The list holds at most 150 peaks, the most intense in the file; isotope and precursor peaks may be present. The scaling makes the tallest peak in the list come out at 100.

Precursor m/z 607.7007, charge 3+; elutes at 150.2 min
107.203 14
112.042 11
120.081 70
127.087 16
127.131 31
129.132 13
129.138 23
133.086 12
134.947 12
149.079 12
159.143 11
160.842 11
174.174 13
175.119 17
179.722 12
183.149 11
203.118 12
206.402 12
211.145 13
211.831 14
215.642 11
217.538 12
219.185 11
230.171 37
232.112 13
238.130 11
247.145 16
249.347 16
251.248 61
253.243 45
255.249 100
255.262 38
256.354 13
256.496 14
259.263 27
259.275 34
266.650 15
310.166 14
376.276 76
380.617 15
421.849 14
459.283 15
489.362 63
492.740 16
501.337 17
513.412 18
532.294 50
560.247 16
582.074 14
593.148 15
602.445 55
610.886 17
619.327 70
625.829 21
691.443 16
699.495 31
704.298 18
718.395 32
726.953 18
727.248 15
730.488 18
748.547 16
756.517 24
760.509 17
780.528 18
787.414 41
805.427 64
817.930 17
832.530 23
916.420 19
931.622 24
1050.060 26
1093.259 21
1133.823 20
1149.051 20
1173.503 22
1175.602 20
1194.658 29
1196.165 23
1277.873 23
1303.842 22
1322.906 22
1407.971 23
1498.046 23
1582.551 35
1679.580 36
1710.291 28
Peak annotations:
  120.081 F immonium
  127.131 reporter ion
  129.132 reporter ion
  129.138 reporter ion
  230.171 tag ion
  376.276 y1
  489.362 y2
  532.294 b3
  602.445 y3
  619.327 b4
  699.495 y4
  718.395 b5
  756.517 y5
  787.414 b6-H2O
  805.427 b6
ID: (tmt)-SSQSVSLFGPLLK(tmt), confident
Modified residues: a TMT 6/10/11-plex tag on the N-terminus and a TMT 6/10/11-plex tag on K13
Calculated monoisotopic mass: 1820.0813 Da
Mass error: -0.6 ppm
Share of listed intensity explained: 32%
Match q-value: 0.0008
From protein: Collagen type VI alpha 3 chain (A0A3Q2GEP3)
Protein's organism: Cyprinodon variegatus
Order taken from the database: S1-Q3, L7-F8

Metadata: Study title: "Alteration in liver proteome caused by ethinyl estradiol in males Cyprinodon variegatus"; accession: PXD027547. Species sampled: Cyprinodon variegatus. The sample: run type: fraction series; material: liver; sex: male; TMT mix: 5 ethinyl estradiol 100 ng/L pools and 5 solvent control (DMSO) pools; time: 7 days exposure. Proteolysis: trypsin. Instrument used: LTQ Orbitrap Elite.